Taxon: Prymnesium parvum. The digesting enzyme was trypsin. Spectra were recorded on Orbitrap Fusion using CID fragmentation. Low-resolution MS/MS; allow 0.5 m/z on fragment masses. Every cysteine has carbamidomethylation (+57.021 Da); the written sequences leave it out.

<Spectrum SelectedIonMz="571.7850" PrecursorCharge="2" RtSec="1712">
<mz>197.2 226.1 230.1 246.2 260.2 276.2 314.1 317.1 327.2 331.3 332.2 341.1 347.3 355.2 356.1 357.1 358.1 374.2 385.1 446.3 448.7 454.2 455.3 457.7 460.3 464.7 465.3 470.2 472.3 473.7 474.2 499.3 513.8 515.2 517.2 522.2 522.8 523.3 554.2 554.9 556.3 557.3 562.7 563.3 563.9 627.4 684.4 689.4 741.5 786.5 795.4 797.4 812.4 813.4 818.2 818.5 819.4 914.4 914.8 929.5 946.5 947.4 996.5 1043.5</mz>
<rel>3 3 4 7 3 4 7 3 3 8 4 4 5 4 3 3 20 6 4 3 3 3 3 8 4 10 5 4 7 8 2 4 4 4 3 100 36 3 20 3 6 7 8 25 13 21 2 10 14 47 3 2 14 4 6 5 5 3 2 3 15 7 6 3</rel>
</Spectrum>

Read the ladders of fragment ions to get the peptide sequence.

Precursor m/z 571.7850, charge 2+, neutral mass 1141.555 Da.

y ions in order from the C-terminus, measured from water plus a proton (19.018):
y2 260.2: +241.2 = possibly K/Q + L/I
y3 331.3: +71.1 = A
y4 446.3: +115.0 = D
y6 689.4: +243.1 = possibly D + K/Q, or E + N, or G + W, or R + S
y8 946.5: +257.1 = possibly A + W, or C(+57.02) + P, or E + K/Q, or R + T
y9 1043.5: +97.0 = P
Final y -> MH+: 99.1 = V

Reading the b ions from the N-terminus, with a proton (1.007) as the start:
b2 197.2: +196.2 = possibly P + V
b4 454.2: +257.0 = possibly A + W, or C(+57.02) + P, or E + K/Q, or R + T
b 812.4: +358.2 = residues not identified by this step
b 996.5: +184.1 = possibly A + L/I, or P + S
What remains between the final b ion and the whole peptide (MH+, less water)? 128.1 = K/Q

From b 996.5, y 260.2 and the neutral mass: 113.1 = L/I

Partial sequence: VP(257.0 Da)(243.1 Da)DAL(K/Q). Read L as L or I.

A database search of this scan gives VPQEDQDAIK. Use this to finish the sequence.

The gap of 257.0 is QE, calculated 257.101.
The gap of 243.1 is DQ, calculated 243.086.
Calculated mass 1141.562 Da; observed 1141.555 Da.

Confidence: very high, 99%
Fragment ions: y9++ = 522.2, y8+ = 946.5, b7+ = 812.4, y8-H2O++ = 464.7, y6+ = 689.4, p-H2O++ = 562.7, y8++ = 473.7, y3+ = 331.3, y5-NH3+ = 557.3, y8+ isotope = 947.4, y5-H2O+ = 556.3, b9+ = 996.5, b7+ isotope = 813.4, y8-NH3+ = 929.5, b2+ = 197.2, y4+ = 446.3, b4+ = 454.2, y2+ = 260.2, y9+ = 1043.5, b7-NH3+ = 795.4